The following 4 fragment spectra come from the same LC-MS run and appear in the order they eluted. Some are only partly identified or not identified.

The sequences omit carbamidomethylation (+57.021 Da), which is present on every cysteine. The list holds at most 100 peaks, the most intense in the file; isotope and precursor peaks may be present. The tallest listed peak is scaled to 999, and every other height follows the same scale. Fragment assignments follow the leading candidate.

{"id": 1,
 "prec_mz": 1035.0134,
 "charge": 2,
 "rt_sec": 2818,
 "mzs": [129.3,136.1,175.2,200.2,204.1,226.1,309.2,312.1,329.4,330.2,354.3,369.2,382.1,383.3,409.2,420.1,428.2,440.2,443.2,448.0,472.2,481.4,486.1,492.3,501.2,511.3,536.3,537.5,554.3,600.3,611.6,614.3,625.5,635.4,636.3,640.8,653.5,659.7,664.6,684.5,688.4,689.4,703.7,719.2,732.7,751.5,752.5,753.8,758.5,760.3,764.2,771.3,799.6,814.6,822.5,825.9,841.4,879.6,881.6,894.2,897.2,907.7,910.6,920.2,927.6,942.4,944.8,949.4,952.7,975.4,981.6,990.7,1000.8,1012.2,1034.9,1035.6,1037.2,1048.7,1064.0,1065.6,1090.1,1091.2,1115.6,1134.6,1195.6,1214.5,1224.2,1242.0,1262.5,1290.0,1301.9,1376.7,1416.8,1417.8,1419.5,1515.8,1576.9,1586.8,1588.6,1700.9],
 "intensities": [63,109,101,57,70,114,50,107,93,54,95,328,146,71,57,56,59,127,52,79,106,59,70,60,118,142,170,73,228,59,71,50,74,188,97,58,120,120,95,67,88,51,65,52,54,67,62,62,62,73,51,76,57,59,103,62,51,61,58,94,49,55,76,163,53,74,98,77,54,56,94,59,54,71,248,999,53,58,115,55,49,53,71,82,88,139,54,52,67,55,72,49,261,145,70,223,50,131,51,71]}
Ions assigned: 175.2 (y1); 354.3 (a4); 369.2 (y3); 382.1 (b4); 440.2 (y4); 501.2 (y10^2); 511.3 (y5); 536.3 (b6-H2O); 554.3 (b6); 625.5 (a7); 635.4 (b7-H2O); 653.5 (b7); 751.5 (b8-NH3); 758.5 (y15^2); 881.6 (y9-H2O); 894.2 (y18^2); 1000.8 (y10); 1115.6 (y11); 1214.5 (y12); 1301.9 (y13); 1416.8 (y14); 1417.8 (y14 13C); 1515.8 (y15); 1586.8 (y16); 1700.9 (b18)
Proposed peptides:
#1 GPQVTAVN[Deamidated]SVDTSTAEAAPPR, 98%

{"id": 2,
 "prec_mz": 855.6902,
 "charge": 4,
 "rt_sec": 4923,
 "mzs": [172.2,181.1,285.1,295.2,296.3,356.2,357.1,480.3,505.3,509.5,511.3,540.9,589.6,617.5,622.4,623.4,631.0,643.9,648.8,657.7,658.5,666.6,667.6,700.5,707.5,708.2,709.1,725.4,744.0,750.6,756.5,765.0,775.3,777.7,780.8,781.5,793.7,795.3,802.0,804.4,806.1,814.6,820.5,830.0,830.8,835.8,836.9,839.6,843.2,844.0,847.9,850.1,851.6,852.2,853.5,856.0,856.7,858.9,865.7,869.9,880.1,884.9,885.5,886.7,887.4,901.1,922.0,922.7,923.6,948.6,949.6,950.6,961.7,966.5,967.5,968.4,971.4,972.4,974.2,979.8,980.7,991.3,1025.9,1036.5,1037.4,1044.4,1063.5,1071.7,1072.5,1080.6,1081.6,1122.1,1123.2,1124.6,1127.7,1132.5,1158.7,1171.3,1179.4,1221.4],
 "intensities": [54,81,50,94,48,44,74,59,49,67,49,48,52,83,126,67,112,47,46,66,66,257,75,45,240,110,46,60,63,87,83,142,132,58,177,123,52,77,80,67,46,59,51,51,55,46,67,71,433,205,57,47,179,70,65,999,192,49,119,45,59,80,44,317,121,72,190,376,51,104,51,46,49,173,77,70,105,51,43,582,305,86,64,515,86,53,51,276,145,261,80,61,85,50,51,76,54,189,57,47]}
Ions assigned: 172.2 (b1); 285.1 (b2); 356.2 (b3); 540.9 (b10^2); 589.6 (b11^2); 707.5 (y12^2); 843.2 (y15^2); 851.6 (parent-H2O^4); 886.7 (y16^2); 887.4 (y7); 922.0 (y17^2); 948.6 (b9-H2O); 966.5 (b9); 967.5 (b9 13C); 979.8 (y18^2); 1036.5 (y19^2); 1071.7 (y20^2); 1080.6 (b10); 1081.6 (b10 13C); 1122.1 (y21^2)
Proposed peptides:
#1 [Carbamyl]-QIAMHVAATNPTALDASGVDQAVVERESNILR, 65%
#2 another sequence or form, 35%

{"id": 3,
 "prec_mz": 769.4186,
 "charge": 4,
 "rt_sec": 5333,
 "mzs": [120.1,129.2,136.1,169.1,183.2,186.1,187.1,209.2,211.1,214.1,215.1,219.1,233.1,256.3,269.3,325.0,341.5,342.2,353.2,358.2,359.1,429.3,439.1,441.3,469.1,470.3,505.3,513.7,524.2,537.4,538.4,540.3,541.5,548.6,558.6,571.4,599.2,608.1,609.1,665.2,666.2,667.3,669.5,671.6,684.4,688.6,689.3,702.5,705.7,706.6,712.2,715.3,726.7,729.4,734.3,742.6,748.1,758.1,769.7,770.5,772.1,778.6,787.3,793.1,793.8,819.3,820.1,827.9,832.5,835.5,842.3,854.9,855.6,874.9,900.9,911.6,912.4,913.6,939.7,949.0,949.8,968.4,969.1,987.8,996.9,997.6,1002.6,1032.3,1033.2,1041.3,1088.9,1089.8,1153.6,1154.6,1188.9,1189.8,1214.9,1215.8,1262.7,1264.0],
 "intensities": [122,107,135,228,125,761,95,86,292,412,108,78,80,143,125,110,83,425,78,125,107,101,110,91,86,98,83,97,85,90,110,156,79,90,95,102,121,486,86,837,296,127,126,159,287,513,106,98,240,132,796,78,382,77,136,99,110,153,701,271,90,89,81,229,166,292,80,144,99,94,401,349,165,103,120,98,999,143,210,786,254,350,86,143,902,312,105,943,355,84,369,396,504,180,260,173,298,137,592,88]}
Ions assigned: 120.1 (Imm-F); 186.1 (a2); 214.1 (b2); 342.2 (b3); 439.1 (b4); 608.1 (y17^3 or y11^2); 688.6 (y21^3); 715.3 (y6); 819.3 (y15^2); 842.3 (y25^3); 854.9 (y16^2); 939.7 (y18^2); 968.4 (y19^2); 987.8 (y29^3 or y20-H2O^2); 996.9 (y20^2); 1032.3 (y21^2); 1088.9 (y22^2); 1188.9 (y24^2); 1214.9 (y11); 1215.8 (y11 13C)
Proposed peptides:
#1 NVQPLFAELAGGGLAVAHN[Deamidated]GNLTNALSIRR, 80%
#2 NVQPLFAELAGGGLAVAHNGNLTN[Deamidated]ALSIRR, 5%
#3 NVQPLFAELAGGGLAVAHNGN[Deamidated]LTNALSIRR, 5%
The fragments leave the site open.

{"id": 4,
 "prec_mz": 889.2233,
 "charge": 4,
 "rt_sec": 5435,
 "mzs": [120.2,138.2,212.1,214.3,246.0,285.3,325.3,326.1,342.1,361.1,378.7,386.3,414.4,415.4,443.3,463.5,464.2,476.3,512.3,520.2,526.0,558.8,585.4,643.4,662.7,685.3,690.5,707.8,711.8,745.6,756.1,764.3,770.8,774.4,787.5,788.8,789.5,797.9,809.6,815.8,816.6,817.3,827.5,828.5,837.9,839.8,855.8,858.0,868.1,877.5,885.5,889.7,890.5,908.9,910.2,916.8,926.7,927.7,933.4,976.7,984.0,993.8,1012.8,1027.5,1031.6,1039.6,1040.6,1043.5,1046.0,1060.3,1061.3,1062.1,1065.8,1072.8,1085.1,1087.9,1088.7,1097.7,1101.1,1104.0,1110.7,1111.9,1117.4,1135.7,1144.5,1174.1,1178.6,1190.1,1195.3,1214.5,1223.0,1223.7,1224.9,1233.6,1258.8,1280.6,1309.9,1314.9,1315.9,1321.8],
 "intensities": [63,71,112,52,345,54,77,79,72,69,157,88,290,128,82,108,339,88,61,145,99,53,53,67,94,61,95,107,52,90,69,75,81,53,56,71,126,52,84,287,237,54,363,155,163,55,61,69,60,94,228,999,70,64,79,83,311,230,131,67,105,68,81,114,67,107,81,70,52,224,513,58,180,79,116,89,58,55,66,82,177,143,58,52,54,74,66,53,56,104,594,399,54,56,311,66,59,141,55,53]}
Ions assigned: 120.2 (Imm-F); 246.0 (y2); 342.1 (b3); 361.1 (y3); 414.4 (b8^2); 443.3 (b4); 464.2 (b9^2); 476.3 (y4); 512.3 (b5-H2O); 643.4 (b6); 690.5 (y6); 789.5 (y7); 815.8 (y21^3); 827.5 (b8); 828.5 (b8 13C); 926.7 (b9); 927.7 (b9 13C); 1031.6 (y9); 1039.6 (b10); 1040.6 (b10 13C); 1060.3 (y18^2); 1110.7 (b11); 1111.9 (b11 13C); 1117.4 (y19^2); 1174.1 (y20^2); 1178.6 (y10); 1223.0 (y21^2); 1314.9 (y23^2); 1321.8 (b13)
Proposed peptides:
#1 HGFTSLLAVIAPNLPCKPNTLMFNKVTIN[Deamidated]DAR, 95%

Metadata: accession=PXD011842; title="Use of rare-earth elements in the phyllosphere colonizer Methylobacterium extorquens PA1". Sample from Methylorubrum extorquens PA1. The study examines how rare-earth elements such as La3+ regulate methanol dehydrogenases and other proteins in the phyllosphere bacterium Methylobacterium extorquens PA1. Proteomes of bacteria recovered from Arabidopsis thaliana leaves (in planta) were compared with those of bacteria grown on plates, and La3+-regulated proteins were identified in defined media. Recorded for this sample: strain: PA1; material: bacterial cells. The proteins had been digested by trypsin. Data were collected with HCD fragmentation on Orbitrap Fusion. The fragment scans are low resolution (about ±0.5 m/z).